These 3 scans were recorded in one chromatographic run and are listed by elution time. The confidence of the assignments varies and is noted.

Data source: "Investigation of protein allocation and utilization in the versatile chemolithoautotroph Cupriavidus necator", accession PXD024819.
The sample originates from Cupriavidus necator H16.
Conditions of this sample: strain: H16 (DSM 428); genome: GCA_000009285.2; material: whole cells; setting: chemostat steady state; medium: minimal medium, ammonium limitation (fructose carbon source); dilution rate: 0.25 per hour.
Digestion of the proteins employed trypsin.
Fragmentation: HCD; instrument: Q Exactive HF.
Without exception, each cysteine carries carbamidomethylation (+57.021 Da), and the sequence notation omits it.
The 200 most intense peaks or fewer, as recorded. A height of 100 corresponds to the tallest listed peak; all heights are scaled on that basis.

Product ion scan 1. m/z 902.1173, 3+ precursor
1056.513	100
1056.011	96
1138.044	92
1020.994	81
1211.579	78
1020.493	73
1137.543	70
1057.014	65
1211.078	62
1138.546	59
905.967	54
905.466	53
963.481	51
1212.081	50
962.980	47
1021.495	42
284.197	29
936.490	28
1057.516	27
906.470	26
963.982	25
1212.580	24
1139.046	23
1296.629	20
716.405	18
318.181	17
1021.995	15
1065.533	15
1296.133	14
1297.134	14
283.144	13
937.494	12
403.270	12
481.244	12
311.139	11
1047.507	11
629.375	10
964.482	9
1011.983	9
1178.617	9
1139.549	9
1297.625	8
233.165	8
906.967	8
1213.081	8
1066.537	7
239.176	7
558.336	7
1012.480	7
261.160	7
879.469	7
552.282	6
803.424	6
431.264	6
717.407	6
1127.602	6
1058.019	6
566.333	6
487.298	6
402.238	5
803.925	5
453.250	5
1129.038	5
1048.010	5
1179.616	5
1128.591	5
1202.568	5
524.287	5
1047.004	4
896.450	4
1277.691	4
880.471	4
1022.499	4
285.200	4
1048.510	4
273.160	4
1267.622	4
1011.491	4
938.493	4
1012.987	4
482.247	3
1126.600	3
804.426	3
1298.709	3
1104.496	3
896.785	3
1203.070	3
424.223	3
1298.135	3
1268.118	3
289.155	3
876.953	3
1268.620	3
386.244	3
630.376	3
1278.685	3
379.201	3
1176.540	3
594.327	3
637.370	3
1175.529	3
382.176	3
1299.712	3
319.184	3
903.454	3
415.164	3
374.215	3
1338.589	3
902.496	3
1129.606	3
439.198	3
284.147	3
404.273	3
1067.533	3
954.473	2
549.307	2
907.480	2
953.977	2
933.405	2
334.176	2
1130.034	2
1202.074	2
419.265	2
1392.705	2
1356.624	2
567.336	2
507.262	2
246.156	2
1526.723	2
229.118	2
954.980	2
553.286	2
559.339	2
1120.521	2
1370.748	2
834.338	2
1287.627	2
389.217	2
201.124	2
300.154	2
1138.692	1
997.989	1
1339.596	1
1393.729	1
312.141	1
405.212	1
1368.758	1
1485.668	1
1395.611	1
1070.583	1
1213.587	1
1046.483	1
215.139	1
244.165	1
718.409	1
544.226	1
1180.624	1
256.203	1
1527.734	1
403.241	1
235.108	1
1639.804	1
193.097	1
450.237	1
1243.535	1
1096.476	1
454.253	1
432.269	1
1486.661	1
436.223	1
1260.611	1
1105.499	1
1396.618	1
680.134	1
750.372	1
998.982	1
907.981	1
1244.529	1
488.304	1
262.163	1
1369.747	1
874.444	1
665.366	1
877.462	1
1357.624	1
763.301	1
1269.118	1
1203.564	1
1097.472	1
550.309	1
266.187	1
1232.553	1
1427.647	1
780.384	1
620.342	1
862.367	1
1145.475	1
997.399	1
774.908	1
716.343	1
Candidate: IGIFYAN(+0.98)DGFGRDVLEGYSAALQAR (prob. 99%)
Modified residues: deamidation on N7
Molecular formula: C122H182N32O38
Explained intensity: 90%
Cleavages seen: 23 of 24
Measured neutral mass: 2703.330 Da
Ions assigned:
- int IF-CO, 233.165
- int YA, 235.108
- y2, 246.156
- a3, 256.203
- int IF, 261.160
- int IF M+1, 262.163
- b3-H2O, 266.187
- int FY-CO, 283.144
- int FY-CO M+1, 284.147
- b3, 284.197
- b3 M+1, 285.200
- int LEG, 300.154
- int FY, 311.139
- int FY M+1, 312.141
- int GIF, 318.181
- int GIF M+1, 319.184
- y3, 374.215
- int FYA, 382.176
- a4, 403.270
- a4 M+1, 404.273
- int IFY, 424.223
- b4, 431.264
- b4 M+1, 432.269
- int GIFY, 481.244
- int GIFY M+1, 482.247
- y4, 487.298
- y4 M+1, 488.304
- y5, 558.336
- y5 M+1, 559.339
- a5, 566.333
- a5 M+1, 567.336
- b5, 594.327
- y6, 629.375
- y6 M+1, 630.376
- a6, 637.370
- b6, 665.366
- y7, 716.405
- y7 M+1, 717.407
- y7 M+2, 718.409
- y14++, 774.908
- y15++, 803.424
- y15++ M+1, 803.925
- y15++ M+2, 804.426
- y16++, 876.953
- y16++ M+1, 877.462
- y8, 879.469
- y8 M+1, 880.471
- prec-NH3+++, 896.450
- prec-NH3+++ M+1, 896.785
- y17++, 905.466
- y17++ M+1, 905.967
- y17++ M+2, 906.470
- y17++ M+3, 906.967
- y9, 936.490
- y9 M+1, 937.494
- y9 M+2, 938.493
- y18-H2O++, 953.977
- y18-H2O++ M+1, 954.473
- y18-H2O++ M+2, 954.980
- y18++, 962.980
- y18++ M+1, 963.481
- y18++ M+2, 963.982
- y18++ M+3, 964.482
- y19-H2O++, 1011.491
- y19-NH3++, 1011.983
- y19-NH3++ M+1, 1012.480
- y19-NH3++ M+2, 1012.987
- y19++, 1020.493
- y19++ M+1, 1020.994
- y19++ M+2, 1021.495
- y19++ M+3, 1021.995
- y20-H2O++, 1047.004
- y20-H2O++ M+1, 1047.507
- y20-H2O++ M+2, 1048.010
- y20-H2O++ M+3, 1048.510
- y20++, 1056.011
- y20++ M+1, 1056.513
- y20++ M+2, 1057.014
- y20++ M+3, 1057.516
- y10, 1065.533
- y10 M+1, 1066.537
- y10 M+2, 1067.533
- y21-NH3++, 1129.038
- y21++, 1137.543
- y21++ M+1, 1138.044
- y21++ M+2, 1138.546
- y21++ M+3, 1139.046
- y11, 1178.617
- y11 M+1, 1179.616
- y11 M+2, 1180.624
- y22-H2O++, 1202.074
- y22-NH3++, 1202.568
- y22-NH3++ M+1, 1203.070
- y22-NH3++ M+2, 1203.564
- y22++, 1211.078
- y22++ M+1, 1211.579
- y22++ M+2, 1212.081
- y22++ M+3, 1212.580
- y23++, 1267.622
- y23++ M+1, 1268.118
- y23++ M+2, 1268.620
- y23++ M+3, 1269.118
- y12, 1277.691
- y12 M+1, 1278.685
- y24-NH3++, 1287.627
- y24++, 1296.133
- y24++ M+1, 1296.629
- y24++ M+2, 1297.134
- y24++ M+3, 1297.625
- y13, 1392.705
- b14, 1526.723
- b14 M+1, 1527.734
- b15, 1639.804

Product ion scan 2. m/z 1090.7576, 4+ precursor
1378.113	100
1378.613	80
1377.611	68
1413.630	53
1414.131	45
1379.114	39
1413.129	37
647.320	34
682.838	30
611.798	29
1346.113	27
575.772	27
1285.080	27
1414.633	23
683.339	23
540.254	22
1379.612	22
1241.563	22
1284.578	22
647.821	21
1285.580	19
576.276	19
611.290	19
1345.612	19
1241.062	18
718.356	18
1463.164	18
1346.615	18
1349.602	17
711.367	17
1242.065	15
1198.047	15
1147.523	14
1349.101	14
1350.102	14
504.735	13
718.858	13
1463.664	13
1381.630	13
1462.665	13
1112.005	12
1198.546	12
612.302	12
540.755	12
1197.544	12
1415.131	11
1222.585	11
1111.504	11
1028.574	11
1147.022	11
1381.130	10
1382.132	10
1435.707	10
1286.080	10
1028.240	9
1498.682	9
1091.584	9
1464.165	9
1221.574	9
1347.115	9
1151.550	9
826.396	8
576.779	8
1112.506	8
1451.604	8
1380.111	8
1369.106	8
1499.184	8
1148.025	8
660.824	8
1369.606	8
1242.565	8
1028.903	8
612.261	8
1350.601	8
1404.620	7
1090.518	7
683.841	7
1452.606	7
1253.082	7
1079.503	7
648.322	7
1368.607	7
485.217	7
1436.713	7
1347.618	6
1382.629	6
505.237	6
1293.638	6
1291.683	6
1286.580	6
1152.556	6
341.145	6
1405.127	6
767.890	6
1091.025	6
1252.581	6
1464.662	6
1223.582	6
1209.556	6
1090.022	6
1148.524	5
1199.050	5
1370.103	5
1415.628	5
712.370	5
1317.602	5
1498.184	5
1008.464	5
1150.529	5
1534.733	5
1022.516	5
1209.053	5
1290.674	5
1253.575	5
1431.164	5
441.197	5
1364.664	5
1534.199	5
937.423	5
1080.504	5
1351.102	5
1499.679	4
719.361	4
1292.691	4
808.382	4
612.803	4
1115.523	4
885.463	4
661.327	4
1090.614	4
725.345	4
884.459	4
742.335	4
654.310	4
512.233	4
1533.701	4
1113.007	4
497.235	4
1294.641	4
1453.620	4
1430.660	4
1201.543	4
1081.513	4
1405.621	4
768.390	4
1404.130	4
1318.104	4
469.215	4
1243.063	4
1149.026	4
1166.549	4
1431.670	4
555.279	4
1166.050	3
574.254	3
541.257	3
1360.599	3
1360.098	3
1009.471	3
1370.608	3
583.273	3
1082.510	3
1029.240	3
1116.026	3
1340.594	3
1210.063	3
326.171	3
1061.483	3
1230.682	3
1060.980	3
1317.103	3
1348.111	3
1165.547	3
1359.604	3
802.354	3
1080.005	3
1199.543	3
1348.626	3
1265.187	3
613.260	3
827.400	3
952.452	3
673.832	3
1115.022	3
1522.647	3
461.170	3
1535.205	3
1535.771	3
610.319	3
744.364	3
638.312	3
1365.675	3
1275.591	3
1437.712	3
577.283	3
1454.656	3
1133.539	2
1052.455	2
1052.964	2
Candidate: KLEEHGAMEYTVVVAAAASDSAAMQYLAPYAGCTMGEYFR with an M+1 precursor (prob. 40%); LM(+15.99)LDFVPNHMPLDHAWTDEHPGYFVHGSEEDLVRSPR (prob. 15%)
More than one sequence is compatible with the scan.
Measured neutral mass: 4359.001 Da (M+1 peak)
Ions assigned for the leading candidate:
- b13++, 744.364
- y6, 802.354
- b23++, 1151.550
- y12, 1451.604
- y12 M+1, 1452.606
- y12 M+2, 1453.620
- y13, 1522.647

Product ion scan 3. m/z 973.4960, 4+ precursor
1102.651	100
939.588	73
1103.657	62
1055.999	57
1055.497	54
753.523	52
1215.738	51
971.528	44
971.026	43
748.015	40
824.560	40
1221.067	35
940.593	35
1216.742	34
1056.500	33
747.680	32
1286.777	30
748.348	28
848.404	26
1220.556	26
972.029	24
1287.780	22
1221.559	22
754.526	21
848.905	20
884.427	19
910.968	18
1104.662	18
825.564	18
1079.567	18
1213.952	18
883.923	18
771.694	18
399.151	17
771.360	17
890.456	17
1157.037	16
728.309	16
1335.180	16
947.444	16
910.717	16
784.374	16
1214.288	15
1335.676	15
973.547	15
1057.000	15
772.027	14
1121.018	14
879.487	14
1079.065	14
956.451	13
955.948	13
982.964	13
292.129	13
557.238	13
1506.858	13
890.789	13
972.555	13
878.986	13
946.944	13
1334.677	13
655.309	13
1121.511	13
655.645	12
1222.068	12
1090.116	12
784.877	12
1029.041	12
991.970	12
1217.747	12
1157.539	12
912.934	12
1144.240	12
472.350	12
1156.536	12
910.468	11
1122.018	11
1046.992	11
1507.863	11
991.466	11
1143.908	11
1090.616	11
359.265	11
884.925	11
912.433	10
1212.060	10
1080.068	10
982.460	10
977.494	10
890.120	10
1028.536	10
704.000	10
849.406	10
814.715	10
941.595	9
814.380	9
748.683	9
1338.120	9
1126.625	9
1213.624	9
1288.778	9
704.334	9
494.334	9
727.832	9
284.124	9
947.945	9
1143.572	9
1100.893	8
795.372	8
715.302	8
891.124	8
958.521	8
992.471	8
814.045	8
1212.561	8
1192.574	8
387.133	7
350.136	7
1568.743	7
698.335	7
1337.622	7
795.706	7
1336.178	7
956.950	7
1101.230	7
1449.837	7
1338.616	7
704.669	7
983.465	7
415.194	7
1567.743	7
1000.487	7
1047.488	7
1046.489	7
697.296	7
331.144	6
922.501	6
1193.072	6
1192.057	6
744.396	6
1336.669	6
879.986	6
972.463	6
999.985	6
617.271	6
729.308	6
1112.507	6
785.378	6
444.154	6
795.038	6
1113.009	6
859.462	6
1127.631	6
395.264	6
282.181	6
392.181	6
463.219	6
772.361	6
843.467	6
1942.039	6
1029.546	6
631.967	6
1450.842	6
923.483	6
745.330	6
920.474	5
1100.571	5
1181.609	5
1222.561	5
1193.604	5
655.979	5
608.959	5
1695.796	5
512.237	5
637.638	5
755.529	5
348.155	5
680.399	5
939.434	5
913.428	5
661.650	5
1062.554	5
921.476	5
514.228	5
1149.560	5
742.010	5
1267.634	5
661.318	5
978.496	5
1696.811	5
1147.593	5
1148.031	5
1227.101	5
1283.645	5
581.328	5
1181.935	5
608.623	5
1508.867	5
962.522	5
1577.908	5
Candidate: CPEGISAPEERDLLQAGSAQMAAGYALYDAPALLVLK with an M+2 precursor (prob. 99%)
Modified residues: only the fixed ones
Molecular formula: C171H274N44O55S2
Explained intensity: 59%
Cleavages seen: 24 of 36
Measured neutral mass: 3889.955 Da (M+2 peak)
Ions assigned:
- int PAL, 282.181
- int PEG, 284.124
- int AGY, 292.129
- int AQM, 331.144
- int YDA, 350.136
- y3, 359.265
- b3, 387.133
- int LYD, 392.181
- int PALL, 395.264
- int EER, 415.194
- b4, 444.154
- int ALYD, 463.219
- y4, 472.350
- int PALLV, 494.334
- b5, 557.238
- b7-H2O, 697.296
- b7, 715.302
- b13++, 727.832
- y7, 753.523
- y7 M+1, 754.526
- y7 M+2, 755.529
- b14++, 784.374
- b14++ M+1, 784.877
- b14++ M+2, 785.378
- y8, 824.560
- y8 M+1, 825.564
- b15++, 848.404
- b15++ M+1, 848.905
- b15++ M+2, 849.406
- b16++, 883.923
- b16++ M+1, 884.427
- b16++ M+2, 884.925
- b17++, 912.433
- b17++ M+1, 912.934
- b17++ M+2, 913.428
- y9, 939.588
- y9 M+1, 940.593
- y9 M+2, 941.595
- b18-H2O++, 946.944
- b18-H2O++ M+1, 947.444
- b18-H2O++ M+2, 947.945
- b18++, 955.948
- b18++ M+1, 956.451
- b18++ M+2, 956.950
- b19-H2O++, 982.460
- b19-H2O++ M+1, 982.964
- b19-H2O++ M+2, 983.465
- b19++, 991.466
- b19++ M+1, 991.970
- b19++ M+2, 992.471
- b20-H2O++, 1046.489
- b20-NH3++, 1046.992
- b20-NH3++ M+1, 1047.488
- b20++, 1055.497
- b20++ M+1, 1055.999
- b20++ M+2, 1056.500
- b20++ M+3, 1057.000
- y10, 1102.651
- y10 M+1, 1103.657
- y10 M+2, 1104.662
- b21-NH3++, 1112.507
- b21-NH3++ M+1, 1113.009
- b21++, 1121.018
- b21++ M+1, 1121.511
- b21++ M+2, 1122.018
- b22-NH3++, 1148.031
- b22++, 1156.536
- b22++ M+1, 1157.037
- b22++ M+2, 1157.539
- b23++, 1192.057
- b24-NH3++, 1212.060
- b24-NH3++ M+1, 1212.561
- y11, 1215.738
- y11 M+1, 1216.742
- y11 M+2, 1217.747
- b24++, 1220.556
- b24++ M+1, 1221.067
- b24++ M+2, 1221.559
- b24++ M+3, 1222.068
- y12, 1286.777
- y12 M+1, 1287.780
- y12 M+2, 1288.778
- b26++, 1337.622
- b26++ M+1, 1338.120
- b26++ M+2, 1338.616
- y13, 1449.837
- y13 M+1, 1450.842
- y14, 1506.858
- y14 M+1, 1507.863
- y14 M+2, 1508.867
- b14, 1567.743
- b14 M+1, 1568.743
- b15, 1695.796
- b15 M+1, 1696.811